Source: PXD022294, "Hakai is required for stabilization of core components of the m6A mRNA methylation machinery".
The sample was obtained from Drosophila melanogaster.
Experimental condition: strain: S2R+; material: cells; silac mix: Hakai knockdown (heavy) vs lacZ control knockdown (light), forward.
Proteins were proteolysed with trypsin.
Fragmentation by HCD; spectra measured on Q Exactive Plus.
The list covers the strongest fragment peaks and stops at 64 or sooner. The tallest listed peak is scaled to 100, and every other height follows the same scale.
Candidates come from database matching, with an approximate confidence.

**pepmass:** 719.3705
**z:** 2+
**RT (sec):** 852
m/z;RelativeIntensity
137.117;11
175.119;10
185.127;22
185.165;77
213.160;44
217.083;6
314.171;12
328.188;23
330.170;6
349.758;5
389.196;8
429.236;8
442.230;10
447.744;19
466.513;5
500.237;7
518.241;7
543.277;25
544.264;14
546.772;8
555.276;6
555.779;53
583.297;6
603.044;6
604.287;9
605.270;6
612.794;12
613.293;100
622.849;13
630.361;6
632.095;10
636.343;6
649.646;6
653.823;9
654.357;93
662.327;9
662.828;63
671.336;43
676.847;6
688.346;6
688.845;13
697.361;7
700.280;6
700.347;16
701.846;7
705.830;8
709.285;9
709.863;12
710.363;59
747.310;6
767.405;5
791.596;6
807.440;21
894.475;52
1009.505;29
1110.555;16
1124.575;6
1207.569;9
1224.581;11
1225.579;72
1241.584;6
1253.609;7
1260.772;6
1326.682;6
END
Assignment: IVDTDSK[Label:13C(6)15N(2)]QTQER[Label:13C(6)15N(4)], 0.99
PTMs: a heavy SILAC label on K7 and a heavy SILAC label on R12; Theoretical neutral mass: 1436.7226 Da; Mass error: +2.7 ppm; Share of listed intensity explained: 69%; Cleavages seen: 11 of 11; Precursor neutral mass: 1436.726 Da; Order not shown by the fragments: none
Peak labels: 185.127 y(1), 185.165 a(2), 213.160 b(2), 217.083 internal DT, 314.171 y(2), 328.188 b(3), 429.236 b(4), 442.230 y(3), 447.744 y(7)^2+, 543.277 y(4), 544.264 b(5), 546.772 y(9)-18^2+, 555.779 y(9)^2+, 604.287 y(10)-18^2+, 613.293 y(10)^2+, 653.823 y(11)-18^2+, 662.828 y(11)^2+, 671.336 y(5), 710.363 p-18^2+, 767.405 b(7), 807.440 y(6), 894.475 y(7), 1009.505 y(8), 1110.555 y(9), 1124.575 b(10), 1207.569 y(10)-18, 1225.579 y(10), 1253.609 b(11)